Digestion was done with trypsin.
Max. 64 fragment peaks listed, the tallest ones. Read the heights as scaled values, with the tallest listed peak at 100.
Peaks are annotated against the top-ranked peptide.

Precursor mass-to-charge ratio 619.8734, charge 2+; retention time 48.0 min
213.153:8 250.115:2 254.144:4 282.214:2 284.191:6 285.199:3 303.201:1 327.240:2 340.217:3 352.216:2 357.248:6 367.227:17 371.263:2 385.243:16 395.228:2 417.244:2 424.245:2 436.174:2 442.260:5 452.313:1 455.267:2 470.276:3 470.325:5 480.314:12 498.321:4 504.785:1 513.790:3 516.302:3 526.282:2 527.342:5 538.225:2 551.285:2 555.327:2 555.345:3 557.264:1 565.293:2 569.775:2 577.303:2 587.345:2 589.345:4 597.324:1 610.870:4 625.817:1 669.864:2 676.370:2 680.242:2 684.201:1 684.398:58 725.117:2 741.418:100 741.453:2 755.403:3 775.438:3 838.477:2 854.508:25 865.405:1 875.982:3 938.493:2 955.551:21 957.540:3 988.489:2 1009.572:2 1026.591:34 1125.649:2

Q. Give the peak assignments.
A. [(284.191, "b3"), (357.248, "a4"), (367.227, "b4-H2O"), (385.243, "b4"), (417.244, "y3"), (480.314, "b5-H2O"), (498.321, "b5"), (504.785, "y10-H2O²⁺"), (513.790, "y10²⁺"), (516.302, "y4"), (555.345, "b6"), (587.345, "y5"), (610.870, "p-H2O²⁺"), (684.398, "y6"), (741.418, "y7"), (854.508, "y8"), (955.551, "y9"), (1009.572, "y10-NH3"), (1026.591, "y10"), (1125.649, "y11")]

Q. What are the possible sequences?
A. IVATLGPAVEIR (confident, 99%)